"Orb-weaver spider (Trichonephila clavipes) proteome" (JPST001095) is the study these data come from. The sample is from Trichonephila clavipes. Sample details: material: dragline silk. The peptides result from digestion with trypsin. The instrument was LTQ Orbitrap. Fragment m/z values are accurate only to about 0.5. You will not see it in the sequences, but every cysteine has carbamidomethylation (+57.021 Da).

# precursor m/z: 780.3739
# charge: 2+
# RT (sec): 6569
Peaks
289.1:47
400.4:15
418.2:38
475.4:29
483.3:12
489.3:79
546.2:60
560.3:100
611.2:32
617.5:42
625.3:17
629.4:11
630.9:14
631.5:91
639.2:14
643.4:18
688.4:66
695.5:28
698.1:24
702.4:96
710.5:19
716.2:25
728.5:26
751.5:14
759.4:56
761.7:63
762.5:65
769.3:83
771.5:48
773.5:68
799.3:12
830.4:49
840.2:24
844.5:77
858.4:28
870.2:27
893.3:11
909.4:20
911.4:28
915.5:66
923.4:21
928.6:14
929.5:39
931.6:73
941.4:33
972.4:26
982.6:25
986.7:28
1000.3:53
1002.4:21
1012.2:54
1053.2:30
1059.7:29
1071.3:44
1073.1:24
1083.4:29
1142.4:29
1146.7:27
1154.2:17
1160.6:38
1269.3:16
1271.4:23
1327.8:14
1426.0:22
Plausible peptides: {"GLGGESGASAAAAAAEGGR": "90%"}
Modifications: none
Elemental formula: C61H102N22O26
Calculated mass: 1558.7336 Da
Explained intensity: 45%
Measured neutral mass: 1558.733 Da
Order not shown by the fragments: G1-L2, G3-E5, G17-R19
Ion assignments: 289.1 [y3] | 418.2 [y4] | 483.3 [b6-H2O] | 489.3 [y5] | 560.3 [y6] | 611.2 [b8-H2O] | 629.4 [b8] | 631.5 [y7] | 695.5 [y17++] | 702.4 [y8] | 716.2 [b9] | 771.5 [precursor-H2O++] | 773.5 [y9] | 844.5 [y10] | 858.4 [b11] | 911.4 [b12-H2O] | 929.5 [b12] | 931.6 [y11] | 982.6 [b13-H2O] | 1002.4 [y12] | 1059.7 [y13] | 1142.4 [b15] | 1146.7 [y14] | 1271.4 [b16]